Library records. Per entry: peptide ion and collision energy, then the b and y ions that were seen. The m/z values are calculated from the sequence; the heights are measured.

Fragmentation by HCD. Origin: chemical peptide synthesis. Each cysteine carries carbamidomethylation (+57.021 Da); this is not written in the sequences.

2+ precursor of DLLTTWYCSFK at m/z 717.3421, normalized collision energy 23
147.113	7	y(1)+
229.118	79	b(2)+
294.181	4	y(2)+
342.202	45	b(3)+
381.213	11	y(3)+
443.250	29	b(4)+
496.221	5	y(7)++
541.244	16	y(4)+
544.298	3	b(5)+
546.745	5	y(8)++
603.287	27	y(9)++
704.307	36	y(5)+
730.377	3	b(6)+
890.387	55	y(6)+
893.440	3	b(7)+
991.434	72	y(7)+
1092.482	100	y(8)+
1205.566	29	y(9)+

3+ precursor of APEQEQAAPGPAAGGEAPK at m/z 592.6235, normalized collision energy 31
147.113	26	y(1)+
169.097	27	b(2)+
244.166	40	y(2)+
315.166	5	y(7)++
315.203	8	y(3)+
399.211	100	y(9)++
427.722	7	y(10)++
476.248	88	y(11)++
501.267	9	y(5)+
555.241	11	b(5)+
558.288	44	y(6)+
629.325	46	y(7)+
683.299	42	b(6)+
700.362	25	y(8)+
754.337	59	b(7)+
797.415	65	y(9)+
825.374	52	b(8)+
854.437	53	y(10)+
951.489	68	y(11)+
979.448	31	b(10)+

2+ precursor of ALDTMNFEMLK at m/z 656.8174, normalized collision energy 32
147.113	29	y(1)+
185.128	56	b(2)+
260.197	16	y(2)+
300.155	26	b(3)+
391.237	23	y(3)+
520.280	14	y(4)+
667.348	12	y(5)+
781.391	43	y(6)+
912.432	36	y(7)+
1013.479	46	y(8)+
1128.506	100	y(9)+

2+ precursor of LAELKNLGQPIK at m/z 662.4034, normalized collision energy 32
147.113	49	y(1)+
185.128	69	b(2)+
260.197	5	y(2)+
314.171	90	b(3)+
357.250	100	y(3)+
427.255	18	b(4)+
449.279	21	y(8)++
484.282	6	b(9)++
505.821	27	y(9)++
542.330	33	y(5)+
570.343	31	y(10)++
605.861	52	y(11)++
655.414	28	y(6)+
669.393	15	b(6)+
769.457	90	y(7)+
782.477	13	b(7)+
839.499	9	b(8)+
897.552	79	y(8)+
967.557	58	b(9)+
1010.636	37	y(9)+
1139.678	25	y(10)+
1210.715	5	y(11)+